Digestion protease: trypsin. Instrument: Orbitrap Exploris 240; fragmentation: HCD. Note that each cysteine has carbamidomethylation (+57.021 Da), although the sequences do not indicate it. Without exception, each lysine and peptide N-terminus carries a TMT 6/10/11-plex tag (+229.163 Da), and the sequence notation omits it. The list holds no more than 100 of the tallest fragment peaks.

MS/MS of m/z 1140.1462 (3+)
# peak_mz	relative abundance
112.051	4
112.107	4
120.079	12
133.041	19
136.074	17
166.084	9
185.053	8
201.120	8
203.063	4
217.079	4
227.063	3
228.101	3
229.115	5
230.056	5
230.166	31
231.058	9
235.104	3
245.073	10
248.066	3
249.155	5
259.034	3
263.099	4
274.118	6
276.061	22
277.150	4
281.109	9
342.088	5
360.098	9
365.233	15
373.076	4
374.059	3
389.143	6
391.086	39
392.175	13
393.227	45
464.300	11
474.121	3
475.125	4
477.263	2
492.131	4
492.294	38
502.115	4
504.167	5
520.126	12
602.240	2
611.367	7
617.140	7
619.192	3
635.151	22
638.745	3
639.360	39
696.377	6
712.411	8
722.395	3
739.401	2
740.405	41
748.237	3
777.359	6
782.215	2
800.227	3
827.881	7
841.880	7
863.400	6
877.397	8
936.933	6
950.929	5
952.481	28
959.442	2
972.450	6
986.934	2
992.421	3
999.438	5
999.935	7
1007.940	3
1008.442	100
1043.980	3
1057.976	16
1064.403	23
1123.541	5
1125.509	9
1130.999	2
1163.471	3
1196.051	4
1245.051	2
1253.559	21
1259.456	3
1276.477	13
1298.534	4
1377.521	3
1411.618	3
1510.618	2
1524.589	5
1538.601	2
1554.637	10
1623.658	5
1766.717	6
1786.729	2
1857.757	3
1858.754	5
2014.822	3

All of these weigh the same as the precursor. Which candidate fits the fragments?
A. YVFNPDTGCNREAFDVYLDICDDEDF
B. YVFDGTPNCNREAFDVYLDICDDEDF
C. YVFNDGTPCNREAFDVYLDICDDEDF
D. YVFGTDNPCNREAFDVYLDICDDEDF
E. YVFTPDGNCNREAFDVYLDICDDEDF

Answer: E (YVFTPDGNCNREAFDVYLDICDDEDF). Number of matched b and y ions: 15 for A, 15 for B, 15 for C, 15 for D and 17 for E.

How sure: 99%
Explained peaks: 1008.442 = b15++ | 393.227 = b1 | 740.405 = b4 | 639.360 = b3 | 391.086 = internal-CDD | 492.294 = b2 | 230.166 = whole tag | 952.481 = b6 | 276.061 = internal-CD | 1253.559 = b19++ | 133.041 = C(cam) immonium | 136.074 = Y immonium | 1057.976 = b16++ | 365.233 = a1 | 392.175 = internal-YLD | 120.079 = F immonium | 520.126 = internal-CDDE | 464.300 = a2 | 245.073 = internal-DE | 360.098 = internal-DDE | 166.084 = y1 | 231.058 = internal-DD | 281.109 = y2 | 712.411 = a4 | 201.120 = internal-LD-CO | 877.397 = b13++ | 611.367 = a3 | 999.935 = b15-NH3++ | 841.880 = b12++ | 389.143 = internal-DIC | 777.359 = b11++ | 274.118 = internal-IC | 950.929 = b14++ | 999.438 = b15-H2O++ | 1123.541 = b8 | 229.115 = internal-LD | 249.155 = internal-YL-CO | 342.088 = internal-DDE-H2O | 504.167 = internal-DICD | 277.150 = internal-YL | 475.125 = internal-DDED | 217.079 = internal-DE-CO | 203.063 = internal-DD-CO | 263.099 = y2-H2O | 1196.051 = b18++ | 722.395 = b4-H2O | 227.063 = internal-DE-H2O | 248.066 = internal-CD-CO | 800.227 = y6 | 782.215 = y6-H2O | 1245.051 = b19-NH3++ | 1130.999 = b17-NH3++